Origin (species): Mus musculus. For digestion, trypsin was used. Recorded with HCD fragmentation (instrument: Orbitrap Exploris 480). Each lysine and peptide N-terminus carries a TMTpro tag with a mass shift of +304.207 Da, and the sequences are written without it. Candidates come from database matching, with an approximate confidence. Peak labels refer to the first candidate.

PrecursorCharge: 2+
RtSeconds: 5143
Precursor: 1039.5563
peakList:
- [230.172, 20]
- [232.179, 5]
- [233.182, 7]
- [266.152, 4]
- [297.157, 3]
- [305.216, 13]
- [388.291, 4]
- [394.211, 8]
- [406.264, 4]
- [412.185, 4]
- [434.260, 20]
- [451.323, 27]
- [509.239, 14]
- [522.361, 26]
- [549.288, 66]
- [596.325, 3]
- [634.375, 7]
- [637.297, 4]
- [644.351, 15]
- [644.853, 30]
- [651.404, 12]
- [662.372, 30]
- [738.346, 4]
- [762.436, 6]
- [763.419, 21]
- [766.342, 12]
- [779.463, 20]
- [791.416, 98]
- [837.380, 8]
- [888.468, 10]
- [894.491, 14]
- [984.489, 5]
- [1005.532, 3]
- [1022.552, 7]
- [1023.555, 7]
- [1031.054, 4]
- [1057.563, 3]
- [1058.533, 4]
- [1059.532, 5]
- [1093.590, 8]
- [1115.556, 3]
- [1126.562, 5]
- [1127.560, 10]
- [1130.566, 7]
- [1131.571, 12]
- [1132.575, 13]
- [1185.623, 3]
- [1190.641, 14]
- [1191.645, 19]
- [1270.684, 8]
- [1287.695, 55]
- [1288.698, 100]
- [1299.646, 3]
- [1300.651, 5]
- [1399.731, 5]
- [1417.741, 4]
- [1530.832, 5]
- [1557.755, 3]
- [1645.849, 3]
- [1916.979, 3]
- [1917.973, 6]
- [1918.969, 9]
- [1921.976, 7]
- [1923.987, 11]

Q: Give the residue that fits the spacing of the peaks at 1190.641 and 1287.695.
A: Gap of 97.054 observed, consistent with residue mass 97.053 for proline (P).

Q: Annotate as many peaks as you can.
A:
451.323 → y1 +K
522.361 → y2 +A
651.404 → y3 +E
779.463 → y4 +Q
894.491 → y5 +D
1022.552 → y6 +Q
1093.590 → y7 +A
1190.641 → y8 +P
1287.695 → y9 +P
644.351 → y9 2+
434.260 → b1 +E
549.288 → b2 +D
662.372 → b3 +L
791.416 → b4 +E
888.468 → b5 +P
1299.646 → b9
762.436 → y4-NH3
1005.532 → y6-NH3
406.264 → a1
634.375 → a3
763.419 → a4
266.152 → internal-PPA
297.157 → internal-PAQ
394.211 → internal-PPAQ
412.185 → internal-PAQD
509.239 → internal-PPAQD
637.297 → internal-PPAQDQ
305.216 → intact tag
1023.555 → y6 M+1
1191.645 → y8 M+1
1300.651 → b9 M+1

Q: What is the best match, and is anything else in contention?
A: EDLEPPAQDQEAK - very strong, 99%

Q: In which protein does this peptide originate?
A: Gamma-synuclein (Sncg, Q9Z0F7), residues 98 to 110.